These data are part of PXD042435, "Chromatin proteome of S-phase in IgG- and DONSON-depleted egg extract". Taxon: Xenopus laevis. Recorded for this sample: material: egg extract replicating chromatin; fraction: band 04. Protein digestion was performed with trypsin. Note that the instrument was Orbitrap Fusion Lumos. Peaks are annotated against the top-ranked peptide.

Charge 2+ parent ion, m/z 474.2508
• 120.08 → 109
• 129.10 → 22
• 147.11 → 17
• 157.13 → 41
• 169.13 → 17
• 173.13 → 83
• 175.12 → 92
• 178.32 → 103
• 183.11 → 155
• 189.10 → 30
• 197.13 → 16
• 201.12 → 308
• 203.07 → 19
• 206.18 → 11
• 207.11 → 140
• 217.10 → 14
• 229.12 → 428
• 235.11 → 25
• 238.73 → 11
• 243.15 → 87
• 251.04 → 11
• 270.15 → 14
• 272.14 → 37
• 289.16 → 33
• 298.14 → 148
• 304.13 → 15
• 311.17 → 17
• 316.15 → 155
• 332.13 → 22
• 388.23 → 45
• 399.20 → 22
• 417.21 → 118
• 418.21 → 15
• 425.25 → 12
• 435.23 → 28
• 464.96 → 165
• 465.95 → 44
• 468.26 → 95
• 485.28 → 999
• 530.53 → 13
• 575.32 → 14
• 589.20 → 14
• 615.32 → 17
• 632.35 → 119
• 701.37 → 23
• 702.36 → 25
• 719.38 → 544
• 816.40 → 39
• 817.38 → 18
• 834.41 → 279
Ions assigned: 175.12 y1, 289.16 y2, 388.23 y3, 485.28 y4, 243.15 y4²⁺, 632.35 y5, 719.38 y6, 834.41 y7, 229.12 b2, 316.15 b3, 272.14 y2-NH3, 468.26 y4-NH3, 615.32 y5-NH3, 701.37 y6-H2O, 702.36 y6-NH3, 816.40 y7-H2O, 817.38 y7-NH3, 298.14 b3-H2O, 201.12 a2, 169.13 internal PV-CO, 197.13 internal PV, 203.07 internal DS, 207.11 internal SF-CO, 217.10 internal SF-H2O, 235.11 internal SF, 311.17 internal PVN, 120.08 imm. F
Best hit: LDSFPVNR
Confidence: 99%
Chemical formula: C42H66N12O13
Mass error: -0.2 ppm
Backbone bonds with an ion: 7 of 7
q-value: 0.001
Precursor neutral mass: 946.487 Da
Order not fixed by the main ion series: none